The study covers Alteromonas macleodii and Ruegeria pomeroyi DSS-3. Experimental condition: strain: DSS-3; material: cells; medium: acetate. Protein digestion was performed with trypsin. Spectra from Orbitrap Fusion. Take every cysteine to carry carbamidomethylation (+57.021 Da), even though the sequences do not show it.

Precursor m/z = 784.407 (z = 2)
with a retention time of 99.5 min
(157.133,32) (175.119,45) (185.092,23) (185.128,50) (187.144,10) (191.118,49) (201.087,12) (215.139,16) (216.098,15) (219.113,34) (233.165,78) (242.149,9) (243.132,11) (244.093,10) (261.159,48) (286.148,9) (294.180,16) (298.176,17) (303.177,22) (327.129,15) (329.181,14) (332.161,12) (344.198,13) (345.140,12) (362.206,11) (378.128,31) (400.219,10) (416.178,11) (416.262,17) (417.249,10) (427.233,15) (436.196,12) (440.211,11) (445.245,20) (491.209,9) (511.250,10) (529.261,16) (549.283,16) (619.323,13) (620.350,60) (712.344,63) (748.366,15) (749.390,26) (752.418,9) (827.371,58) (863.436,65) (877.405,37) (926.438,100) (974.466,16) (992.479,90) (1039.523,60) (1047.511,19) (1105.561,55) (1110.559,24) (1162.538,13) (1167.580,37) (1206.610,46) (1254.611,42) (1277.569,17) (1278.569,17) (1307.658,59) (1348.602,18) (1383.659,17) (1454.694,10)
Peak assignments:
175.119  y1
303.177  y2
416.262  y3
620.350  y5
749.390  y6
863.436  y7
992.479  y8
1105.561  y9
1206.610  y10
1307.658  y11
261.159  b2
362.206  b3
286.148  y2-17
974.466  y8-18
344.198  b3-18
445.245  b4-18
233.165  a2
Peptide call: LFTTLENEGFIQR (0.99)
Elemental formula: C71H110N18O22
Explained intensity: 39%
Cleavages seen: 10 of 12
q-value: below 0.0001
Protein: Isethionate dissimilation regulator (iseR, Q5LQX7)
Position in protein: 50-62
Protein's organism: Ruegeria pomeroyi
Order not shown by the fragments: L1-F2, G9-F10
Probable second peptide in the scan: AFADDGIEEMALER/2 at m/z 783.86, with b2 219.113, y5 619.323, y6 748.366, y7 877.405, y9 1047.511, y10 1162.538, y11 1277.569, y12 1348.602